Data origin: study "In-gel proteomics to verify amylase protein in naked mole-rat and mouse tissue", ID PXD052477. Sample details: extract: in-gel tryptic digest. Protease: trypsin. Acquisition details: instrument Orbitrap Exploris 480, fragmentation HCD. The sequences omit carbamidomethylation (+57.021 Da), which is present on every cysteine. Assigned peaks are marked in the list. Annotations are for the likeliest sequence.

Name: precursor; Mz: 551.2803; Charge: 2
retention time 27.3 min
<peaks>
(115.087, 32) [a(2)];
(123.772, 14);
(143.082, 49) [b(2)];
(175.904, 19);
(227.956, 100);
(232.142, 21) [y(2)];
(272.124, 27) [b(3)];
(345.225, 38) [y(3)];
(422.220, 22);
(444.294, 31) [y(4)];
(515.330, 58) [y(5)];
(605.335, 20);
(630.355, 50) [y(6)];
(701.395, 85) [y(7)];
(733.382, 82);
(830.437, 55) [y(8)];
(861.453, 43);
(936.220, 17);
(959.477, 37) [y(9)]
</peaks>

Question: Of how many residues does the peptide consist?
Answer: The peptide is 11 residues long.

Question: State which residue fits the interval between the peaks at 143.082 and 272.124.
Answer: With a residue mass of 129.043, glutamate (E) matches the gap of 129.042.

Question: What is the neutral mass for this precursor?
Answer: Computed: 1100.546 Da. Method: (m/z − 1.00728) × 2.

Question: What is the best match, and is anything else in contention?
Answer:
* AAEEADAVLGR, probability 99%

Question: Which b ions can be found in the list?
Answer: b2 and b3.

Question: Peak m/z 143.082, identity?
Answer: The ion at m/z 143.082 is b(2), corresponding to the first 2 residues (AA), charge 1+.

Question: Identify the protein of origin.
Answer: Thioredoxin domain-containing protein 15 (Txndc15, G5BQ20, Heterocephalus glaber), residues 63 to 73.